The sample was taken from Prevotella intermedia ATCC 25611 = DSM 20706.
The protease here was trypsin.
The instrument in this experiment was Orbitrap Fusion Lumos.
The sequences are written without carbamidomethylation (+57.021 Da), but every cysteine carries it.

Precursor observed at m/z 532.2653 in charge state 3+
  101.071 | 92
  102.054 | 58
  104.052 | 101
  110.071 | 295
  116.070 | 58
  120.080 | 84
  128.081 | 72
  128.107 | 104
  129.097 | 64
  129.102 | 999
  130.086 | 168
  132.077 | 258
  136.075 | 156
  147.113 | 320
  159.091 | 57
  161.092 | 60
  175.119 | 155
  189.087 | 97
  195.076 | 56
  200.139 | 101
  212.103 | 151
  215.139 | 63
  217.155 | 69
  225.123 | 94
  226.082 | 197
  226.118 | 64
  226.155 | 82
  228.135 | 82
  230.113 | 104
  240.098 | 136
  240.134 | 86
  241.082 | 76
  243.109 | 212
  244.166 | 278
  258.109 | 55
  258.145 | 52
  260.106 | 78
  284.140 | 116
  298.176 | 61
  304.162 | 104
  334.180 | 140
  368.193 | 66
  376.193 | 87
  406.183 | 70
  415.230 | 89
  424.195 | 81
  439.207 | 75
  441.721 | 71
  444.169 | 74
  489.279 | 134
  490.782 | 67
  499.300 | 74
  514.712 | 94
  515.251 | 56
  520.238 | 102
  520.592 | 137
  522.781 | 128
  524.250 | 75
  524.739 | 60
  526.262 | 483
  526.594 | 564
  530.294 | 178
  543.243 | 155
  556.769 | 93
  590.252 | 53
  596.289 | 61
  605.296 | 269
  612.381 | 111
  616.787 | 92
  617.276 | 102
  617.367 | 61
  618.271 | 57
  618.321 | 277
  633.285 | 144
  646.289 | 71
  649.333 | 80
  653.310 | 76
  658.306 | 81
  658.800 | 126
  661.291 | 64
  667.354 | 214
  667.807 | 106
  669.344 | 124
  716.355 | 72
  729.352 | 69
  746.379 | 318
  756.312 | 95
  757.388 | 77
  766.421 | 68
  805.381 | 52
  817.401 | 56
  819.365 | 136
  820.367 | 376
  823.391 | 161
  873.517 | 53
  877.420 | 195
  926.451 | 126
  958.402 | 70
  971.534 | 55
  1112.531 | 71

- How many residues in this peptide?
  Residue count: 13.

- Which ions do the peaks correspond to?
  147.113  y(1) +K
244.166  y(2) +P
530.294  y(5) +ANT
667.354  y(6) +H
334.180  y(6)^2
766.421  y(7) +V
926.451  y(8) +C
1112.531  y(9) +W
556.769  y(9)^2
605.296  y(10)^2 +P
258.109  b(2) +QE
129.102  y(1)-H2O
130.086  y(1)-NH3
226.155  y(2)-H2O
596.289  y(10)-H2O^2
240.098  b(2)-H2O
241.082  b(2)-NH3
368.193  b(3)-H2O
406.183  b(6)-H2O^2
524.250  b(8)-H2O^2
524.739  b(8)-NH3^2
616.787  b(10)-H2O^2
617.276  b(10)-NH3^2
667.807  b(11)-NH3^2
101.071  a(1)
230.113  a(2)
526.262  precursor-H2O^3
526.594  precursor-NH3^3
424.195  int HANT
444.169  int PWC
543.243  int PWCV
102.054  imm. E
110.071  imm. H
159.091  imm. W

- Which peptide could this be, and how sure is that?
  - QEKPWCVHANTPK	99%
Looks chimeric with: STMQELNSR (2+, m/z 533.25): y(1) 175.119, b(2) 189.087, y(3) 376.193, y(4) 489.279, y(5) 618.321, y(6) 746.379, y(7) 877.420